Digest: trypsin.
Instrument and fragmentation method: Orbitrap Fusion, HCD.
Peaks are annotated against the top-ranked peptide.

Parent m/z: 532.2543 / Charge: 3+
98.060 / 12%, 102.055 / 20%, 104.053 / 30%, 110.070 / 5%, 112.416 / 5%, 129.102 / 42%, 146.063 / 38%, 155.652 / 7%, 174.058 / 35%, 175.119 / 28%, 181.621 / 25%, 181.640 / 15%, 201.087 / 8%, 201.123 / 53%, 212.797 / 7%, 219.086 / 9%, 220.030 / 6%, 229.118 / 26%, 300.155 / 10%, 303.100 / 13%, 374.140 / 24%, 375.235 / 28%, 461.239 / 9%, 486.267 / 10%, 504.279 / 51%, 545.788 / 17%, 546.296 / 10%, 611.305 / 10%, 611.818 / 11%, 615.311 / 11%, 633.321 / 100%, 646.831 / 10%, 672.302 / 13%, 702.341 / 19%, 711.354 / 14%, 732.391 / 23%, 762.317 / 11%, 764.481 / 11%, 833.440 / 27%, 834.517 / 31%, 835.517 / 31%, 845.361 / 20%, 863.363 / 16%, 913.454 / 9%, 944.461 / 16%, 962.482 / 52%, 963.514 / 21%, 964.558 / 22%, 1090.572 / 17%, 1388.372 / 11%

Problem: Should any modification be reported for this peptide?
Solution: Yes, modified as follows: acetylation on the N-terminus.

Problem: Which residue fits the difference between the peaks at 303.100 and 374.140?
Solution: The residue mass of alanine (A) is 71.037, which matches the gap of 71.040.

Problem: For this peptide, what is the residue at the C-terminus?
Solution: R (arginine).

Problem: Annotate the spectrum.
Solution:
| m/z | ion |
|---|---|
| 102.055 | E immonium |
| 104.053 | M immonium |
| 146.063 | a1 |
| 174.058 | b1 |
| 175.119 | y1 |
| 201.087 | EA internal |
| 201.123 | TV internal |
| 229.118 | VE internal |
| 303.100 | b2 |
| 374.140 | b3 |
| 375.235 | y3 |
| 486.267 | y4-18 |
| 504.279 | y4 |
| 545.788 | y9(2+) |
| 611.305 | y10(2+) |
| 615.311 | y5-18 |
| 633.321 | y5 |
| 646.831 | y11(2+) |
| 702.341 | y12-18(2+) |
| 711.354 | y12(2+) |
| 732.391 | y6 |
| 762.317 | b6 |
| 833.440 | y7 |
| 845.361 | b7-18 |
| 863.363 | b7 |
| 944.461 | y8-18 |
| 962.482 | y8 |
| 1090.572 | y9 |

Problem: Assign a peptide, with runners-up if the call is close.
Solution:
  [+42.0106]-MEAMKETVEESLR	0.99

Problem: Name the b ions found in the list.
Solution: b1, b2, b3, b6 and b7.

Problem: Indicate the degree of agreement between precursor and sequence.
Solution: Calculation gives m/z 532.2532, hence an error of +2.0 ppm.

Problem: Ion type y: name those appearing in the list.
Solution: y1, y3, y4, y5, y6, y7, y8, y9, y10, y11 and y12.

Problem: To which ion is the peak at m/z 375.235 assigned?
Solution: The ion at m/z 375.235 is y3, corresponding to the last 3 residues (SLR), charge 1+.